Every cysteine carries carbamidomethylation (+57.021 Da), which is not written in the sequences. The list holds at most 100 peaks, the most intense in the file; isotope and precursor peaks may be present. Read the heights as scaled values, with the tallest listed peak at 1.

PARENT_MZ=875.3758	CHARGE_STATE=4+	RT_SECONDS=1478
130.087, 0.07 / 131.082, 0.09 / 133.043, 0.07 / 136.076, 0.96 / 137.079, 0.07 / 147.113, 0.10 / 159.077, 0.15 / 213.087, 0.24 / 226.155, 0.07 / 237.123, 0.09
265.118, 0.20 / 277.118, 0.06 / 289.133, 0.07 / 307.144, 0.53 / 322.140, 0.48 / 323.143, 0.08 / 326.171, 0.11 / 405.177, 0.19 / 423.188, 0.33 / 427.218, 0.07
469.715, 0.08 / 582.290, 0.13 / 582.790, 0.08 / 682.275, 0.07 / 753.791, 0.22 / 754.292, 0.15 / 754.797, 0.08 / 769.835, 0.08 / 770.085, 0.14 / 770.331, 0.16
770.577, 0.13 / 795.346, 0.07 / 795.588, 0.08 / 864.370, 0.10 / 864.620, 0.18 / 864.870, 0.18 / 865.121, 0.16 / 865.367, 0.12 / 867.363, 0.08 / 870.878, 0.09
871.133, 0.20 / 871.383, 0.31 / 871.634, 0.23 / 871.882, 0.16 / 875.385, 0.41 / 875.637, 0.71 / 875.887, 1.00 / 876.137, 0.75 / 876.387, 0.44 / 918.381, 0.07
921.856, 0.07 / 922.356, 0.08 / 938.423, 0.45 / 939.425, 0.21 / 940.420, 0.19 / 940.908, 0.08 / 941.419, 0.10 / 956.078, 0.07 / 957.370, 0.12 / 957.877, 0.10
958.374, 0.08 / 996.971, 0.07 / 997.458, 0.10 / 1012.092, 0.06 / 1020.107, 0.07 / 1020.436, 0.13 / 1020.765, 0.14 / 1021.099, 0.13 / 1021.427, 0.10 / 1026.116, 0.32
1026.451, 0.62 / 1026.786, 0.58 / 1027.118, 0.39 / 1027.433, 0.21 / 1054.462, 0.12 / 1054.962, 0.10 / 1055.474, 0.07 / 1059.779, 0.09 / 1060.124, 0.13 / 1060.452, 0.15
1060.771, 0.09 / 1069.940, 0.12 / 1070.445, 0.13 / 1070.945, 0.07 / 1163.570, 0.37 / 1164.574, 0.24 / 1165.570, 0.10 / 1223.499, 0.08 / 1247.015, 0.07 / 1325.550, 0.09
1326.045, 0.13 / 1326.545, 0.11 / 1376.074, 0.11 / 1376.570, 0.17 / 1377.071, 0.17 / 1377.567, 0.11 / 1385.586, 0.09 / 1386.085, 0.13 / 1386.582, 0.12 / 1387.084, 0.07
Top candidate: TGYTPDITGTSCVDLNECNQAPKPCNFICK plus a calcium ion in place of two protons (+37.947 Da), site not determined
Conf.: 0.90
Could also be: nothing close
Source protein: Fibrillin-1 (FBN1, P35555); Protein's organism: Homo sapiens; Measured neutral mass: 3497.474 Da
Interpreted peaks:
130.087: y1-17
131.082: a2
133.043: imm(C(cam))
136.076: imm(Y)
137.079: imm(Y)+i
147.113: y1
159.077: b2
213.087: int(PD)
226.155: int(PK)
237.123: int(YT-28)
265.118: int(YT)
289.133: y2-18
307.144: y2
322.140: b3
323.143: b3+i
326.171: int(PDI)
405.177: b4-18
423.188: b4
427.218: int(TPDI)
469.715: y7^2
582.290: y9^2
582.790: y9^2+i
870.878: prec-18^4
871.133: prec-18^4+i
871.383: prec-18^4+2i
871.634: prec-18^4+3i
938.423: y7
939.425: y7+i
940.420: y7+2i
941.419: y7+3i
1059.779: y27^3
1163.570: y9
1164.574: y9+i
1165.570: y9+2i
1325.550: y22^2
1326.045: y22^2+i
1326.545: y22^2+2i
1376.074: y23^2
1376.570: y23^2+i
1377.071: y23^2+2i
1377.567: y23^2+3i

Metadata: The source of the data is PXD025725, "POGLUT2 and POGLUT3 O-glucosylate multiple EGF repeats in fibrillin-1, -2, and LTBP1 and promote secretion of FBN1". Sample from Homo sapiens. For digestion, trypsin was used. Precursors were fragmented using HCD; instrument: Q Exactive.